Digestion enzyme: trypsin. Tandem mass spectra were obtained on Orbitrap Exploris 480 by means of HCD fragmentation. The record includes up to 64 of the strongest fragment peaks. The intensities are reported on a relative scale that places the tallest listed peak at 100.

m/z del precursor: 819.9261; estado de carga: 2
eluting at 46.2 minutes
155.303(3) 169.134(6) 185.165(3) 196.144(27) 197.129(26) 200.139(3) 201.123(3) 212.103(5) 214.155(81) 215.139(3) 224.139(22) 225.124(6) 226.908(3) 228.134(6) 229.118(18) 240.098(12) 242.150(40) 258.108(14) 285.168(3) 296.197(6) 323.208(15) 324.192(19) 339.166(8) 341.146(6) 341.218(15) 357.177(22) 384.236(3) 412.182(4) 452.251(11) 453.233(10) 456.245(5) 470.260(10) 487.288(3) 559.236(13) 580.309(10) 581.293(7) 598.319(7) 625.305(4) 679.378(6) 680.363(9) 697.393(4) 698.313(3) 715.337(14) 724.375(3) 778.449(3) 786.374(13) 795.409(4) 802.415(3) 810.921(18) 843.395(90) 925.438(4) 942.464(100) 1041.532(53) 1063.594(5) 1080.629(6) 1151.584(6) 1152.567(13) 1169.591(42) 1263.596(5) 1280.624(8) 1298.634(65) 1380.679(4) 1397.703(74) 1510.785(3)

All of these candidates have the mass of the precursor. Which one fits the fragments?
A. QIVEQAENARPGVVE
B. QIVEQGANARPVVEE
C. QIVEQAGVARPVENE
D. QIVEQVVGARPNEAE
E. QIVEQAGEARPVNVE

Answer: D, QIVEQVVGARPNEAE.

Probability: 0.99
Peaks accounted for: 942.464 = y9, 843.395 = y8, 214.155 = a2, 1397.703 = y13, 1298.634 = y12, 1041.532 = y10, 1169.591 = y11, 242.150 = b2, 357.177 = internal VEQ, 224.139 = b2-H2O, 324.192 = b3-NH3, 810.921 = p-H2O++, 229.118 = internal VE, 341.218 = b3, 323.208 = b3-H2O, 715.337 = y6, 258.108 = internal EQ, 1152.567 = y11-NH3, 559.236 = y5, 786.374 = y7, 240.098 = internal EQ-H2O, 452.251 = b4-H2O, 580.309 = b5-H2O, 453.233 = b4-NH3, 470.260 = b4, 680.363 = b6-NH3, 1280.624 = y12-H2O, 339.166 = internal VEQ-H2O, 598.319 = b5, 581.293 = b5-NH3, 341.146 = internal PNE, 679.378 = b6-H2O, 225.124 = b2-NH3, 228.134 = internal QV, 1151.584 = y11-H2O, 212.103 = internal PN, 456.245 = internal VEQV, 1063.594 = b10-NH3, 697.393 = b6, 1380.679 = y13-NH3, 925.438 = y9-NH3, 412.182 = internal PNEA, 201.123 = internal VE-CO, 384.236 = internal VGAR, 200.139 = internal QV-CO, 1510.785 = y14, 285.168 = internal GAR, 698.313 = y6-NH3, 778.449 = b7-H2O